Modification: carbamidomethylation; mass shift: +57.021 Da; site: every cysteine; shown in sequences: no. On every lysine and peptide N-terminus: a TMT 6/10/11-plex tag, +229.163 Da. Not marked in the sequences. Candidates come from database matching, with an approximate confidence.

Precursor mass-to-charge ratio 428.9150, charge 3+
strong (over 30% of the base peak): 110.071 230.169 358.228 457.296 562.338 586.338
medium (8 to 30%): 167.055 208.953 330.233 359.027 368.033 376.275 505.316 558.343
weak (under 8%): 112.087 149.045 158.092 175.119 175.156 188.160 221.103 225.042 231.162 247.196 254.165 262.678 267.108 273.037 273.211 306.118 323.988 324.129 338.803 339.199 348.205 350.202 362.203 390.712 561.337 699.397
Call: QVEHGEK, 0.99
PTMs: only the fixed ones | Chemical formula: C50[13C]8H95N13[15N]2O17 | Monoisotopic mass: 1283.7239 Da | Error: -0.6 ppm | Share of listed intensity explained: 73% | Cleavages seen: 6 of 6 | From protein: Flagellar associated protein (CHLRE_16g696050v5, A0A2K3CS70) | Location: 576-582 | Measured neutral mass: 1283.723 Da | Stretches of unproven order: none
Assignments: 110.071 = immonium H | 230.169 = intact tag | 267.108 = internal-EH | 306.118 = internal-EHG-H2O | 324.129 = internal-EHG | 330.233 = a(1) | 350.202 = y(4)^2 | 358.228 = b(1) | 362.203 = b(4)^2 | 376.275 = y(1) | 390.712 = b(5)^2 | 457.296 = b(2) | 505.316 = y(2) | 558.343 = a(3) | 562.338 = y(3) | 586.338 = b(3) | 699.397 = y(4)

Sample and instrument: Biological source: Chlamydomonas reinhardtii. Recorded for this sample: method: TMT 6-plex, Q Exactive Plus. Proteolytic enzyme: trypsin. How were the ions fragmented? By HCD.